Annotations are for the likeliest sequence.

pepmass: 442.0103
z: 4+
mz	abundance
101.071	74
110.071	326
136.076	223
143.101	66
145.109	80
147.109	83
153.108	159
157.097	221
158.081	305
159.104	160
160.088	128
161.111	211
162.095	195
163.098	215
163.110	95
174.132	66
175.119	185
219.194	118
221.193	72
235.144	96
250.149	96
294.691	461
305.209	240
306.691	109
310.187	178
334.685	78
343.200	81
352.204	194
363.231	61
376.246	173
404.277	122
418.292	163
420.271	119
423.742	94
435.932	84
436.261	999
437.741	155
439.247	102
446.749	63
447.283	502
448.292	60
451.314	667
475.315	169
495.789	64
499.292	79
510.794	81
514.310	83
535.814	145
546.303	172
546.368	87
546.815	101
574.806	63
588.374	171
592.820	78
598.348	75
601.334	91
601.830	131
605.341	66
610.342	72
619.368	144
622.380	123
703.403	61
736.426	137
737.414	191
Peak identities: 101.071 [imm Q] | 110.071 [imm H] | 294.691 [y2²⁺] | 305.209 [tag ion] | 376.246 [b1] | 439.247 [y5²⁺] | 447.283 [b2] | 451.314 [y1] | 495.789 [y6²⁺] | 514.310 [y7-CH4SO²⁺] | 546.303 [y7²⁺] | 588.374 [y2] | 601.334 [y8-H2O²⁺] | 601.830 [y8-NH3²⁺] | 610.342 [y8²⁺]
Call: (itraq8)-AAVQTIM(ox)AAHK(itraq8)
Conf.: 99%
Not ruled out: nothing close
Explained intensity: 32%; Bonds covered: 8 of 10; Protein match: non-specific serine/threonine protein kinase (chk2, B7FUM9); Protein positions: 328-338; Organism: Phaeodactylum tricornutum; Neutral mass: 1764.012 Da; Residues the ladder does not order: M7-A9

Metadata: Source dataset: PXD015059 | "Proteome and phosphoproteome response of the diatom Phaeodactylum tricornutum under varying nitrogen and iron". The sample derives from Phaeodactylum tricornutum. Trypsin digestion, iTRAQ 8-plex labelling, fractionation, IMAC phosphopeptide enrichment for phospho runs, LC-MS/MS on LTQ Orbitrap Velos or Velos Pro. Sample conditions: material: cells. Protein digestion was performed with trypsin. MS used: LTQ Orbitrap Velos.